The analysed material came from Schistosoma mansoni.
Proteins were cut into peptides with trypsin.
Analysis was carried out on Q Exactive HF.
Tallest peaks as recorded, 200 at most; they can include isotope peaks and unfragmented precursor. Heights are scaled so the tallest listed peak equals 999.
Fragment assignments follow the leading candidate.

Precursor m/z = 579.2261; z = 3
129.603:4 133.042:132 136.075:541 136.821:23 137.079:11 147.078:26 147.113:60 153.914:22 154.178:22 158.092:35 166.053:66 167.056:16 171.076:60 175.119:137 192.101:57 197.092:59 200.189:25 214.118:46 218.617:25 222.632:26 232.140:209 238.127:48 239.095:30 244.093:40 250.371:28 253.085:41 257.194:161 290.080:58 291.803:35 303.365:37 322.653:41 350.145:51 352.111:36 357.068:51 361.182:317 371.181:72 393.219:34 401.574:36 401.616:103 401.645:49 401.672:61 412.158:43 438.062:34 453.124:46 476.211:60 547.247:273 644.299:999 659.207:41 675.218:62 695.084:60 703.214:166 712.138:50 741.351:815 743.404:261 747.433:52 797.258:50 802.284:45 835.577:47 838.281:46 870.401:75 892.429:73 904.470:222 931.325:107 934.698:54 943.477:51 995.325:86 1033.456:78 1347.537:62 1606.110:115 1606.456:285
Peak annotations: {"175.119": "y1+ +R", "232.140": "y2+ +G", "361.182": "y3+ +E", "476.211": "y4+ +D", "547.247": "y5+ +A", "644.299": "y6+ +P", "322.653": "y6++", "741.351": "y7+ +P", "371.181": "y7++", "870.401": "y8+ +E", "1033.456": "y9+ +Y", "290.080": "b2+ +C(+57.02)E", "703.214": "b5+ +M(+15.99)EH", "352.111": "b5++", "995.325": "b7+ +YE", "158.092": "y1-NH3+", "802.284": "b6-CH4SO+", "931.325": "b7-CH4SO+", "133.042": "a1+", "675.218": "a5+", "136.075": "immonium Y", "137.079": "immonium Y 13C"}
Assignment: C(+57.02)EM(+15.99)EHYEPPADEGR
Chance of being right: 99%
Mods: carbamidomethylation on C1 and oxidation on M3
Theoretical neutral mass: 1734.6614 Da
Error: -2.8 ppm
Share of listed intensity explained: 60%
Source protein: High mobility group B1 (HMGB1, Q6RYS1)
Position in protein: 72-85
Protein's organism: Schistosoma mansoni
Neutral mass: 1734.656 Da